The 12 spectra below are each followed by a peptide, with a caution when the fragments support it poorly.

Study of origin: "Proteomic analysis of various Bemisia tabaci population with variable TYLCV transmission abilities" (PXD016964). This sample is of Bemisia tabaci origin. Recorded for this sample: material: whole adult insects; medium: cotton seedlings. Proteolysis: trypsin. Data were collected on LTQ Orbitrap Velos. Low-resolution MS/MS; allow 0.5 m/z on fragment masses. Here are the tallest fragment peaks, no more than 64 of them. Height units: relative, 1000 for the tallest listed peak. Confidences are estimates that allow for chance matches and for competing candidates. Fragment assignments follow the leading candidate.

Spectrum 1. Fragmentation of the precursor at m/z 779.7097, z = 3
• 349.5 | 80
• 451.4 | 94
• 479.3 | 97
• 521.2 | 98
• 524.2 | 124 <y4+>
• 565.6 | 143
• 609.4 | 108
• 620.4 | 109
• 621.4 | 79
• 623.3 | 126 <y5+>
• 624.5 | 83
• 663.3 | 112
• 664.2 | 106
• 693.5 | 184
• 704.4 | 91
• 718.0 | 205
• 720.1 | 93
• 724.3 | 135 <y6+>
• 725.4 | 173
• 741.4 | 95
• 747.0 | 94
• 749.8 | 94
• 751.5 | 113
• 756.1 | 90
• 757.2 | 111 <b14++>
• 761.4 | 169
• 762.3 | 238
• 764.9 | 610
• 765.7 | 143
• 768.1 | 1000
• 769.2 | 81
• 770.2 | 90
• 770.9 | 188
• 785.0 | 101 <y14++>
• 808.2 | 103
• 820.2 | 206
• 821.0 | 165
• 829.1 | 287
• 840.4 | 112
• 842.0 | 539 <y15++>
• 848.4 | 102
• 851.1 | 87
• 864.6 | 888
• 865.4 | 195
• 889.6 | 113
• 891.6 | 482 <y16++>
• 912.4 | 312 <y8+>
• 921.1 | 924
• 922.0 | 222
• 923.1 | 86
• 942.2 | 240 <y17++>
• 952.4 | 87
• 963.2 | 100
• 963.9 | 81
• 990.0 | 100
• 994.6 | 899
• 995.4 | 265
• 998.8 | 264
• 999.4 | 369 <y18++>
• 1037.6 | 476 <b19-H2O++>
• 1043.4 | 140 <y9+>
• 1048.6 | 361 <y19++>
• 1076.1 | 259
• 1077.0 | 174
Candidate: QLVNTVNPGSHFMSTTVYDAR [strong]
Mods: none
Monoisotopic mass: 2336.1219 Da
Cleavages seen: 12 of 20
Species: Bemisia tabaci
Neutral mass: 2336.107 Da
Stretches of unproven order: Q1-L2, P8-F12, Y18-R21

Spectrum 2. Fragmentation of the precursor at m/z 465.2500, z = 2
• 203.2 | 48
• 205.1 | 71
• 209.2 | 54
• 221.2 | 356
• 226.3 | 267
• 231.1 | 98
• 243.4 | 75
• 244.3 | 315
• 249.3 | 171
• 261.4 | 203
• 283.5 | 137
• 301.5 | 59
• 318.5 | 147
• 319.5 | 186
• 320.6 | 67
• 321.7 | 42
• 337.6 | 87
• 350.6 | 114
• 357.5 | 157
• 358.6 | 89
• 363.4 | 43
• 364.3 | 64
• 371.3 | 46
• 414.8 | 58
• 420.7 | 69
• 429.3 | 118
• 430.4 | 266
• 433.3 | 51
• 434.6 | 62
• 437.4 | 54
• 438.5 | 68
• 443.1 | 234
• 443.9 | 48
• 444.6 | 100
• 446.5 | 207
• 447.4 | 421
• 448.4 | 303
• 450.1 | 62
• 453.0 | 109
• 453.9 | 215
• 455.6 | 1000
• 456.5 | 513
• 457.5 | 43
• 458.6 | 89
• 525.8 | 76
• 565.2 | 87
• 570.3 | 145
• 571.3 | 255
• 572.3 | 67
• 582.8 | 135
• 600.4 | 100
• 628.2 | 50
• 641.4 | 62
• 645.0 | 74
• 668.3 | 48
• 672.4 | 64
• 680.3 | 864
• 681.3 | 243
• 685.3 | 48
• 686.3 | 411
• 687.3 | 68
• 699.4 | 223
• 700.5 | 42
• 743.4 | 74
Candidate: no peptide assigned
Neutral mass: 928.485 Da

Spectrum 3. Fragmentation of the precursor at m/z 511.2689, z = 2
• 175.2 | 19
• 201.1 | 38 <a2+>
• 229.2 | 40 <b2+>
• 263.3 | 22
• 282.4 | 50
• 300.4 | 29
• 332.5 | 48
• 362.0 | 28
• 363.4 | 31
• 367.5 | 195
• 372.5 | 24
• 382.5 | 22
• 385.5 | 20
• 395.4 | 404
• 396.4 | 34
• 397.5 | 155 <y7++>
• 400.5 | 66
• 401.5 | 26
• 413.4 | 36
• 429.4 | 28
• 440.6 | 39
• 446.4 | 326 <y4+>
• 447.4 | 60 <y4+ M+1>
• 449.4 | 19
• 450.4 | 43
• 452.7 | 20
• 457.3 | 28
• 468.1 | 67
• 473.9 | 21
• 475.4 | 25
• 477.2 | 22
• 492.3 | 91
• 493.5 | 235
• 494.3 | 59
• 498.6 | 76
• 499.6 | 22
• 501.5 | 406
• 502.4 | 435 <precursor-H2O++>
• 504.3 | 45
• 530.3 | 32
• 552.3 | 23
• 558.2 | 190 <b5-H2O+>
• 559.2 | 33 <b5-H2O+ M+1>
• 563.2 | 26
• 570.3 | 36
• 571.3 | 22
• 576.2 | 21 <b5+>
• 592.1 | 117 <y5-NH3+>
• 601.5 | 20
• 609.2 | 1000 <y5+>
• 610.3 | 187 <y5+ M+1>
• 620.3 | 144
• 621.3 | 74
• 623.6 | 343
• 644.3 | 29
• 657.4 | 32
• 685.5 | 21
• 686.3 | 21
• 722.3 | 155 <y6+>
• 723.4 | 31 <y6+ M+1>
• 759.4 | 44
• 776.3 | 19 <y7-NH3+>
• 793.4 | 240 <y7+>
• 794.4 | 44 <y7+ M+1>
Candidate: EVALYNGQK [moderate]
Neutral mass: 1020.523 Da

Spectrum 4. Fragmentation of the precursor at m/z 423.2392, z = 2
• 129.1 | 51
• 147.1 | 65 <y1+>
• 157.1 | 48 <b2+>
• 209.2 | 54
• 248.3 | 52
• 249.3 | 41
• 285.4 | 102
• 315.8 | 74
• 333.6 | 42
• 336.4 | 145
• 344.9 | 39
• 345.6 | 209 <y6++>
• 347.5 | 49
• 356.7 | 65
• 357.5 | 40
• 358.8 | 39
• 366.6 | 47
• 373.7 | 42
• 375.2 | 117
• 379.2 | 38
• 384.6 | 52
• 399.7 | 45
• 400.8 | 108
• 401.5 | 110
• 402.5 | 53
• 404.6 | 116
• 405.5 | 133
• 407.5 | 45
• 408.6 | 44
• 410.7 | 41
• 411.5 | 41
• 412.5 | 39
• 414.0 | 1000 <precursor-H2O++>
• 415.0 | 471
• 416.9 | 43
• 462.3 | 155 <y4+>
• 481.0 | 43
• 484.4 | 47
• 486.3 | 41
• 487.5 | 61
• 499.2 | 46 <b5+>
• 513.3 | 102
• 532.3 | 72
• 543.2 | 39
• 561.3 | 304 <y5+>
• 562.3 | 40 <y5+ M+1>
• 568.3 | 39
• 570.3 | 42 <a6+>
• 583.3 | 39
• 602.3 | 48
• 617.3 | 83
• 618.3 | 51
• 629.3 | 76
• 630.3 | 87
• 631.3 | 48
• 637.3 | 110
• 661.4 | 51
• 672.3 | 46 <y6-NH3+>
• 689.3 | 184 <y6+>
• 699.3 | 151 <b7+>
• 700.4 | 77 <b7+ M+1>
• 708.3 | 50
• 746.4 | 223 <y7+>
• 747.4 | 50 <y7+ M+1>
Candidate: VGQVDVTK [very strong]
Mods: none
Monoisotopic mass: 844.4654 Da
Cleavages seen: 6 of 7
Species: Bemisia tabaci
Neutral mass: 844.464 Da
Stretches of unproven order: V6-T7

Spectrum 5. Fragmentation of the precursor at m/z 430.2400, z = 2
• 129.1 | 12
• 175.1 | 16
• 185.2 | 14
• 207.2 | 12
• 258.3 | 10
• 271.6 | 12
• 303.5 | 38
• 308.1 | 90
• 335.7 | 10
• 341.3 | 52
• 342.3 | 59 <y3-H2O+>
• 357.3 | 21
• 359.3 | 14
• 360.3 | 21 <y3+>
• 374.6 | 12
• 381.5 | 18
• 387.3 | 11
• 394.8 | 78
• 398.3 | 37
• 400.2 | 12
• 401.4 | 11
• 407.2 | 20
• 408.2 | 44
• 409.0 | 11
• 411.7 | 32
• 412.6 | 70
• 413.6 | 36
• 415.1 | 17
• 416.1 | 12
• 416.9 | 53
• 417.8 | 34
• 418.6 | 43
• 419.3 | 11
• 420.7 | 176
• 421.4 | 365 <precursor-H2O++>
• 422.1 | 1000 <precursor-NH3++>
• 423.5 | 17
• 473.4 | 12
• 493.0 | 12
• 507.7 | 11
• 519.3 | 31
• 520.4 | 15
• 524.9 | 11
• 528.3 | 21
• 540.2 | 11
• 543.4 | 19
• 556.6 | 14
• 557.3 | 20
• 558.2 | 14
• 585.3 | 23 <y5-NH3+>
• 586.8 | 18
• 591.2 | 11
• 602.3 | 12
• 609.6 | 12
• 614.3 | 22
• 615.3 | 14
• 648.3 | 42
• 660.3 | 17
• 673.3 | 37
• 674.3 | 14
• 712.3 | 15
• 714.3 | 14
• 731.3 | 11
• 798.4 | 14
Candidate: KEQNGRK [weak]
Neutral mass: 858.465 Da

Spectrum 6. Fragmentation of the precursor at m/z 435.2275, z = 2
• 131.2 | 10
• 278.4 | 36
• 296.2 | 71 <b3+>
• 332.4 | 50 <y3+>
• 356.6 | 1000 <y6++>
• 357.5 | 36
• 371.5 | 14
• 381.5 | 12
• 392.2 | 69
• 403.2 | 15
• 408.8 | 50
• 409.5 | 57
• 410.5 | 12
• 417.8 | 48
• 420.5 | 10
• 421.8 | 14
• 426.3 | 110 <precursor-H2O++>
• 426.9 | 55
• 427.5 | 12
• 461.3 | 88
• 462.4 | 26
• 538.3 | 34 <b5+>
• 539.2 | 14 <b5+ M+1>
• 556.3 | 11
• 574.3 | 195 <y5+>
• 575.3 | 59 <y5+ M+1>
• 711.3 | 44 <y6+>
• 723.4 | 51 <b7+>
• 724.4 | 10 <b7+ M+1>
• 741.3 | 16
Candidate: TGHEIGQK [very weak] / TGHELGQK [very weak]
The I/L forms fit the peaks equally well.
Neutral mass: 868.440 Da

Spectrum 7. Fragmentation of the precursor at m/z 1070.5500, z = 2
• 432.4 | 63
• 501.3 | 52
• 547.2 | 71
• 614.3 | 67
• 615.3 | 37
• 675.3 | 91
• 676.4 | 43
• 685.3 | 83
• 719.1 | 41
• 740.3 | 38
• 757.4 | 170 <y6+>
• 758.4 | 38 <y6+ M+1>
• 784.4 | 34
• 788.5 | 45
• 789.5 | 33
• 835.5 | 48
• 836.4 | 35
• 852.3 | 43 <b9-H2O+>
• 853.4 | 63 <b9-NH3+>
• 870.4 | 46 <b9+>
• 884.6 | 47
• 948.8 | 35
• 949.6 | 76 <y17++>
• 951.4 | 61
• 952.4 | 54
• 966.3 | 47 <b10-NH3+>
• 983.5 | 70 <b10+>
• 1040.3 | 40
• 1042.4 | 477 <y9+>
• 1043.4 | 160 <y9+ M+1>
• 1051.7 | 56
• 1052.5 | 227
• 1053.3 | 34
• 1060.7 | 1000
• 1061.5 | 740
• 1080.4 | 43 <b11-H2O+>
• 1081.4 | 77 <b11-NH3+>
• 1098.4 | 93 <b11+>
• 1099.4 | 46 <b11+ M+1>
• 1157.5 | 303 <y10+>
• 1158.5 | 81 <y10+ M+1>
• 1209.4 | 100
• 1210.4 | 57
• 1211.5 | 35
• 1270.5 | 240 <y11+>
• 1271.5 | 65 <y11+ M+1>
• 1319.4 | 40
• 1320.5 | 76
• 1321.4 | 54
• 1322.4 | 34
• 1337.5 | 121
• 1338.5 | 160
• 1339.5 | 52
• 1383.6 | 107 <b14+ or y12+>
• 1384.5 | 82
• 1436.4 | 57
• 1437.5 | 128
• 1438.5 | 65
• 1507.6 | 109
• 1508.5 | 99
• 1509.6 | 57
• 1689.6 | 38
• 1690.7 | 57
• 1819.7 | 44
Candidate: AGNGETNLIIDPSTPQMIIR [strong]
Mods: none
Monoisotopic mass: 2139.0994 Da
Cleavages seen: 5 of 19
Species: Bemisia tabaci
Neutral mass: 2139.085 Da
Stretches of unproven order: A1-N3, G4-I9, P12-T14, P15-R20

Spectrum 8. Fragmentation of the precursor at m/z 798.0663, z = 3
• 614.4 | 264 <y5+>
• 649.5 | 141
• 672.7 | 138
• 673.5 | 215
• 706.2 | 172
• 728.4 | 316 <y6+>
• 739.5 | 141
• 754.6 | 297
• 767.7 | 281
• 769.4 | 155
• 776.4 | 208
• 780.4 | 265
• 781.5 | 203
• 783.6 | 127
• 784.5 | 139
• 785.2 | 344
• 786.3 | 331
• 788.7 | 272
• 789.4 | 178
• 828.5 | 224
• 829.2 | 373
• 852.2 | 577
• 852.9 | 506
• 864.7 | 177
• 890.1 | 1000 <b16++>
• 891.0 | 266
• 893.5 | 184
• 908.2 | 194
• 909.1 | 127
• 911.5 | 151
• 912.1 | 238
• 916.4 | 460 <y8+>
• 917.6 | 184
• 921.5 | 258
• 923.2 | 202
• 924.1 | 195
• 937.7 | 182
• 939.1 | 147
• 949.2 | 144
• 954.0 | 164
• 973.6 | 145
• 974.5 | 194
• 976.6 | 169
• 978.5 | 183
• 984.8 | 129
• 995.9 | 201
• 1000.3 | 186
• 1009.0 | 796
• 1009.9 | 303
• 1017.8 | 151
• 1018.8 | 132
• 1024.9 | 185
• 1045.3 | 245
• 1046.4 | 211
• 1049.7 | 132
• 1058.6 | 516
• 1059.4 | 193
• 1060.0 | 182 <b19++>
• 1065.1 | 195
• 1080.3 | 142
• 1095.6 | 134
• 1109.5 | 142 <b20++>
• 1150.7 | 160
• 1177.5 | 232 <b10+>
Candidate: MLLELTYEAIIDAGMNPQDVR [moderate]
Neutral mass: 2391.177 Da

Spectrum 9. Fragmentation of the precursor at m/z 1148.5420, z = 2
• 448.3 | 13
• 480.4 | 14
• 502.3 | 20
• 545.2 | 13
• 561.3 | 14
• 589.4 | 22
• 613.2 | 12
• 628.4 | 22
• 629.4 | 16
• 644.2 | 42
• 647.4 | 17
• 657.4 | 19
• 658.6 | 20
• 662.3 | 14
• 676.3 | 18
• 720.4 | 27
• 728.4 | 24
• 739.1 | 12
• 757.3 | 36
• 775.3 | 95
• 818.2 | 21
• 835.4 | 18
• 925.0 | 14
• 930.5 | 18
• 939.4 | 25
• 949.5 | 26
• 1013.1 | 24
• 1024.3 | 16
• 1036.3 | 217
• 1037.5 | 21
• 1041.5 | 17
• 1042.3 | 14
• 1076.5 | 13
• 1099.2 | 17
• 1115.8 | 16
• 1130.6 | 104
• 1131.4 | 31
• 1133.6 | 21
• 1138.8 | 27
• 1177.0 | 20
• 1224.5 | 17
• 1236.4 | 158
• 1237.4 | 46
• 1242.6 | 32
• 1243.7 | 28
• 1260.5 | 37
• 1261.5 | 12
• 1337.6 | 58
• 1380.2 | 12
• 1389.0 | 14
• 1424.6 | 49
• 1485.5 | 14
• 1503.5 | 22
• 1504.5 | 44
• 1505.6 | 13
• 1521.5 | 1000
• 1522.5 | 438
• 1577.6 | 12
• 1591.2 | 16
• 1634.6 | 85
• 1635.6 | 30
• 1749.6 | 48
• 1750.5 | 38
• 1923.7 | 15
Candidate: unidentified
Neutral mass: 2295.069 Da

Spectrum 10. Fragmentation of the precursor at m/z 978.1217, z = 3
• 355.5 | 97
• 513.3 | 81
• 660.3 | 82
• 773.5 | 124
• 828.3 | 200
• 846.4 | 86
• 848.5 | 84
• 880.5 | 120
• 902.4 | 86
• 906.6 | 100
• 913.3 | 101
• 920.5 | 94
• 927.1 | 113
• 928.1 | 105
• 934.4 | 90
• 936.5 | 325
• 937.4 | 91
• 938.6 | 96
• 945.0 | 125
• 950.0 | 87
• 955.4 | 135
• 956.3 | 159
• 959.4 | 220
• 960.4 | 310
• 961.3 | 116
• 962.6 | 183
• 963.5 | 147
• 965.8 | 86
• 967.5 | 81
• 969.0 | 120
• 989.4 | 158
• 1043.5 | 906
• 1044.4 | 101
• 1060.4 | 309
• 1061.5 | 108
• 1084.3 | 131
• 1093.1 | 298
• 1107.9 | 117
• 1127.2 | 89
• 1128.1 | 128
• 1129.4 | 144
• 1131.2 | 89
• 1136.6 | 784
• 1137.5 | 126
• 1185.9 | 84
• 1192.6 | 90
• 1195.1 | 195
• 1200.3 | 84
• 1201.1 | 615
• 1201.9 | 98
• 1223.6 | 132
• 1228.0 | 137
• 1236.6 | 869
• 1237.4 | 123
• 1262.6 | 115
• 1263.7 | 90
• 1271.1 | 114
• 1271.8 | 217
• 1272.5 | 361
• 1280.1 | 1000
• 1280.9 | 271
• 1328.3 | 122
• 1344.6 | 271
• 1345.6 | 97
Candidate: unassigned
Neutral mass: 2931.343 Da

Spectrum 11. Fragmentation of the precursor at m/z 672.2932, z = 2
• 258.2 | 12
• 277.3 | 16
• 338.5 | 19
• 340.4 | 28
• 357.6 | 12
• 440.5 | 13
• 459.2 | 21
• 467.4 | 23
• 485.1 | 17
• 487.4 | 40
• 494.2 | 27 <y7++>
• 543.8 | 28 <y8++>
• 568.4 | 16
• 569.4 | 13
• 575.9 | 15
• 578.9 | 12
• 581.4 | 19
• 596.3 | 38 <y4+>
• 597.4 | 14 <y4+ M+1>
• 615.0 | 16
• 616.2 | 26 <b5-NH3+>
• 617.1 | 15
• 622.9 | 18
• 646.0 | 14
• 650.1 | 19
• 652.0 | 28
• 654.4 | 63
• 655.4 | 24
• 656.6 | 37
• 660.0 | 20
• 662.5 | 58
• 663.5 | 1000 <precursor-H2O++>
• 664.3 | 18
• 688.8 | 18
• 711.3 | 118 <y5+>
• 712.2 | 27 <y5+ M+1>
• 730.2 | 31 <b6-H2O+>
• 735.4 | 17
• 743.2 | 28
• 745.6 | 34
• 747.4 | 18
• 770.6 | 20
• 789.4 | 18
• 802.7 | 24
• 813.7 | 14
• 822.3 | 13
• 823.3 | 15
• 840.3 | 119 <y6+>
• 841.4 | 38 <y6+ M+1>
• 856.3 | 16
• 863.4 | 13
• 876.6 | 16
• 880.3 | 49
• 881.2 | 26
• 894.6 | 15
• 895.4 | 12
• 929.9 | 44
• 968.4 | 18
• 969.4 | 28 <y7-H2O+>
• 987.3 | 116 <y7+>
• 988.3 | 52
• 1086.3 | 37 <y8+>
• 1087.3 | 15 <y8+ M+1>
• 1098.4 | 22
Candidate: QEVFEDEEYR [strong]
Mods: none
Monoisotopic mass: 1342.5677 Da
Cleavages seen: 5 of 9
Species: Bemisia tabaci
Neutral mass: 1342.572 Da
Stretches of unproven order: Q1-E2, E7-R10

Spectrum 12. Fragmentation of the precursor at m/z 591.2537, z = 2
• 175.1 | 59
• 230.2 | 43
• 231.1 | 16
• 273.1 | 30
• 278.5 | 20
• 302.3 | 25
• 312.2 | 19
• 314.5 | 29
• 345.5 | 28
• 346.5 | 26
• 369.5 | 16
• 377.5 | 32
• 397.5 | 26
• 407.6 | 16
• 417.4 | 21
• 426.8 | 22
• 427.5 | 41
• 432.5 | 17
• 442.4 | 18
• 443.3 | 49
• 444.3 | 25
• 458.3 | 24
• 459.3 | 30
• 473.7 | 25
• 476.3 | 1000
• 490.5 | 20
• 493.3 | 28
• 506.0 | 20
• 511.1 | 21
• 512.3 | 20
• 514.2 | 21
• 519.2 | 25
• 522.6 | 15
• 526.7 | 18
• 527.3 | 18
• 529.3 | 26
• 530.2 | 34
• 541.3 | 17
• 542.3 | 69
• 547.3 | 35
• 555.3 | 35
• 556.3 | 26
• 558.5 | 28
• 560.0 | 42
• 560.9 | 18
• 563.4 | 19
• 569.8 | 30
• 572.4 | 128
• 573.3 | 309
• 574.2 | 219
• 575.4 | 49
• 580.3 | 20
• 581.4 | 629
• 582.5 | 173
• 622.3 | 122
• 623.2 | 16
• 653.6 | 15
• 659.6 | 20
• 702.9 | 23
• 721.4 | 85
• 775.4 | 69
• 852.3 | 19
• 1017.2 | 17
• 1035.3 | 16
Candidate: unknown
Neutral mass: 1180.493 Da